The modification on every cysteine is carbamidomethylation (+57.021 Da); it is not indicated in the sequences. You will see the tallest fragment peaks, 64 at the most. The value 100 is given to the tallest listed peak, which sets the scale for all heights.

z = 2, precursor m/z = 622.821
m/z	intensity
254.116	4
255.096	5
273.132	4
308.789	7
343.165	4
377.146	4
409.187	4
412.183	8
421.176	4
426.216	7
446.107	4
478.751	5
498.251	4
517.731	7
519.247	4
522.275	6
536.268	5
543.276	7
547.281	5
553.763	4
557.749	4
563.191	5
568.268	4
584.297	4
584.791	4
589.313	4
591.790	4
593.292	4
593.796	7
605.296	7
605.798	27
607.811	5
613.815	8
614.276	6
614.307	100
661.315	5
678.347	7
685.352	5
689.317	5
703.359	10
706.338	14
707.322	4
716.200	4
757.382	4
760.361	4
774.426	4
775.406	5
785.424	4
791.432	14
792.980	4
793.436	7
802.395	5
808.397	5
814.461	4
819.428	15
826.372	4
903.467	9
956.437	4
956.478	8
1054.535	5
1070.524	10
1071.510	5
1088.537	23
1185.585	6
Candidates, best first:
#1 RGESIYLHNR | 99%
Formula: C53H85N19O16 | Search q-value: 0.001 | Neutral mass: 1243.627 Da | Residues whose order the peaks leave open: G2-E3, S4-I5
Marked peaks:
- 343.165: b3
- 409.187: y3-NH3
- 412.183: b4-H2O
- 426.216: y3
- 478.751: b8++
- 522.275: y4-NH3
- 543.276: b5
- 613.815: precursor-H2O++
- 614.307: precursor-NH3++
- 678.347: a6
- 689.317: b6-NH3
- 706.338: b6
- 791.432: a7
- 802.395: b7-NH3
- 819.428: b7
- 956.478: b8
- 1070.524: b9
- 1071.510: y9-NH3
- 1088.537: y9

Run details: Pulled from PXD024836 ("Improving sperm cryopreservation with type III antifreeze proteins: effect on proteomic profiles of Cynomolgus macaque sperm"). The peptides result from digestion with trypsin. The experiment used timsTOF Pro as its mass spectrometer.